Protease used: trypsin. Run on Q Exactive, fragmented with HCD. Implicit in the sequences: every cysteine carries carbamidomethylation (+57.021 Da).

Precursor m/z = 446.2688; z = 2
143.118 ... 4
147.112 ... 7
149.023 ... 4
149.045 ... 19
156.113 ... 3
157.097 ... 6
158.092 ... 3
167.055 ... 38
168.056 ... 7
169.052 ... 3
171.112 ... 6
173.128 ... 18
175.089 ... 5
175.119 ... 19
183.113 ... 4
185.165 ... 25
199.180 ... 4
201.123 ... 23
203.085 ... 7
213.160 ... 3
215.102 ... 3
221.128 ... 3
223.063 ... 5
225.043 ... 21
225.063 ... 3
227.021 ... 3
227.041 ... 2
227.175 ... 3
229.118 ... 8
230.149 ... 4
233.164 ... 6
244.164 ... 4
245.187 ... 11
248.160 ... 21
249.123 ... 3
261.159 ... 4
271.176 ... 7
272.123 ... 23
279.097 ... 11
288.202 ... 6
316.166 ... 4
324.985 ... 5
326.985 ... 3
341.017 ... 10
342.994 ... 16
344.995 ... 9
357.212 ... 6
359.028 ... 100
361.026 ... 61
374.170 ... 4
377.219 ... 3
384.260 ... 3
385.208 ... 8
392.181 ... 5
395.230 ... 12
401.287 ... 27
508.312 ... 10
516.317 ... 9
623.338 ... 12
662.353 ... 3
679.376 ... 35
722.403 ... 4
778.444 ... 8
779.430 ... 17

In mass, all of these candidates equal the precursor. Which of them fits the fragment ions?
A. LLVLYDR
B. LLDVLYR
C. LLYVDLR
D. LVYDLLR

Answer: D
A count of matched b and y ions gives 3 for A, 3 for B, 4 for C and 7 for D.

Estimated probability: 0.99
Assigned peaks: {"158.092": "y1-NH3", "175.119": "y1", "185.165": "a2", "213.160": "b2", "271.176": "y2-NH3", "288.202": "y2", "384.260": "y3-NH3", "392.181": "int(YDL)", "401.287": "y3", "516.317": "y4", "662.353": "y5-NH3", "679.376": "y5", "778.444": "y6"}